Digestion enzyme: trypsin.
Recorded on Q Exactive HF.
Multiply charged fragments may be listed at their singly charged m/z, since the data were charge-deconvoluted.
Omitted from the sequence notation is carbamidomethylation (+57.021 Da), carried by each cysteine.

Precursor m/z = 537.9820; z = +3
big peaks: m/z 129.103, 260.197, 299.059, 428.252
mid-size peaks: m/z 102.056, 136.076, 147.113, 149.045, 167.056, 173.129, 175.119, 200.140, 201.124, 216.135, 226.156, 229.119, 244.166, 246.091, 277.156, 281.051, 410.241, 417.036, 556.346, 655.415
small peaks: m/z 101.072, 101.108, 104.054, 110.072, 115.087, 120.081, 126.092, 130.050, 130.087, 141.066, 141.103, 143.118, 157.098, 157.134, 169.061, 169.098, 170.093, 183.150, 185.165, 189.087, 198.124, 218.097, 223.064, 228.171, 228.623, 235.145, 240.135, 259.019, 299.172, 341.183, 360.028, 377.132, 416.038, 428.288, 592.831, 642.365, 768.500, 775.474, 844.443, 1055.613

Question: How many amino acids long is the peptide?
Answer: 15 residues.

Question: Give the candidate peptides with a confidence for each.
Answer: ISKVEGTEIVKPSPK 99%

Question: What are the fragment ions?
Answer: 147.113 y1, 244.166 y2, 428.252 y4, 556.346 y5, 655.415 y6, 768.500 y7, 1055.613 y10, 592.831 y11++, 642.365 y12++, 201.124 b2, 428.288 b4, 844.443 b8, 129.103 y1-H2O, 130.087 y1-NH3, 226.156 y2-H2O, 157.098 y3-H2O++, 410.241 y4-H2O, 173.129 a2, 101.108 immonium K, 102.056 immonium E

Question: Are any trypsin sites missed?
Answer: 1 missed, following K3.

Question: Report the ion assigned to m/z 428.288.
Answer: The peak at m/z 428.288 belongs to b4, i.e. the first 4 residues (ISKV), charge 1+.